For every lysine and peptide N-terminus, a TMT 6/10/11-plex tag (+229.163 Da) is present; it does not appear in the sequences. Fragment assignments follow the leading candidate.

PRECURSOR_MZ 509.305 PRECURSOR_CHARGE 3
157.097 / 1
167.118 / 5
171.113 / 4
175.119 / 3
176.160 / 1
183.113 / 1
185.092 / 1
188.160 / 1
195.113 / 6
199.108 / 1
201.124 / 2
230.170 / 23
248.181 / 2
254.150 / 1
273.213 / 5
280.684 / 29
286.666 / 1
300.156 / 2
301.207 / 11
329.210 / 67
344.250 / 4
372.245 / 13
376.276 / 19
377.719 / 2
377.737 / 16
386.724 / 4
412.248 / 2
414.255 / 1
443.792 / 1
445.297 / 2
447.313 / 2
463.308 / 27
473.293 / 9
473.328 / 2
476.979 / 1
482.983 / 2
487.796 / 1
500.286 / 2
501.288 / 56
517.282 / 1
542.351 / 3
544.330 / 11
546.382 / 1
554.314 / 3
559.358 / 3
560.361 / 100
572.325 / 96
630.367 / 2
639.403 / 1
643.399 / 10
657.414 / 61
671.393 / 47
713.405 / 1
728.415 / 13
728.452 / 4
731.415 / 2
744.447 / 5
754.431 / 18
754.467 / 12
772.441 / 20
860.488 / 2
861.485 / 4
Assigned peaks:
int(PS-CO) 157.097
int(PP-CO) 167.118
int(AV) 171.113
int(VT-H2O) 183.113
int(PS) 185.092
int(PP) 195.113
int(TP) 199.108
int(VT) 201.124
intact tag 230.170
a1 273.213
y3²⁺ 280.684
int(EAV) 300.156
b1 301.207
y4²⁺ 329.210
a2 344.250
b2 372.245
y1 376.276
y5²⁺ 377.737
y2-H2O 445.297
y2 463.308
a3 473.293
b3 501.288
y3-H2O 542.351
a4 544.330
b4-H2O 554.314
y3 560.361
b4 572.325
y4-H2O 639.403
a5 643.399
y4 657.414
b5 671.393
a6 744.447
b6-H2O 754.431
y5 754.467
b6 772.441
Suggested sequence: AAEAVTPPPSK (firm)
Calculated mass: 1524.8917 Da
Explained intensity: 92%
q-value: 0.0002
Order not shown by the fragments: none

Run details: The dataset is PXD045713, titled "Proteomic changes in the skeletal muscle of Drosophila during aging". This one is from Drosophila melanogaster. Conditions of this sample: run type: fraction series; strain: w1118; material: thorax (skeletal muscle), male; mixed conditions: age 1 week and 8 weeks; fraction: 13. Proteins were proteolysed with trypsin. Run on Orbitrap Fusion, fragmented with HCD.